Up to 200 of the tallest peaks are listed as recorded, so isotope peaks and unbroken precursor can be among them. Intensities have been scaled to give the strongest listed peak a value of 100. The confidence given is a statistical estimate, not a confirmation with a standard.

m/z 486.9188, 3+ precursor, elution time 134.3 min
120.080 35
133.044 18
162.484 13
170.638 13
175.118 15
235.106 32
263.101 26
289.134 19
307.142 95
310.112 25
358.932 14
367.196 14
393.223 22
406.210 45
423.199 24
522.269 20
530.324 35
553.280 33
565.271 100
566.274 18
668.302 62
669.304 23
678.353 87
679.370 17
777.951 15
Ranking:
1. (carb)-VLHGDLIDFVC(cam)K [0.90]
Modifications: carbamylation on the N-terminus and carbamidomethylation on C11; Matched intensity: 81%; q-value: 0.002; Organism: Homo sapiens; Residues whose order the peaks leave open: V1-H3, G4-D5, C11-K12
Fragment annotation: b5 (565.27); y2 (307.14); b6 (678.35); y5 (668.30); y3 (406.21); imm(F) (120.08); y4 (553.28); internal DF-CO (235.11); internal DF (263.10); internal HGD (310.11); internal LHGD (423.20); y5 isotope (669.30); b3 (393.22); y2-H2O (289.13); b5 isotope (566.27); imm(C(cam)) (133.04)

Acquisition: Organism of origin: Homo sapiens. The sample: material: L-PRF conditioned medium; extract: conditioned medium, 3 kDa ultrafiltration. The sample was digested using trypsin. Spectra were recorded on LTQ Orbitrap Elite using HCD fragmentation.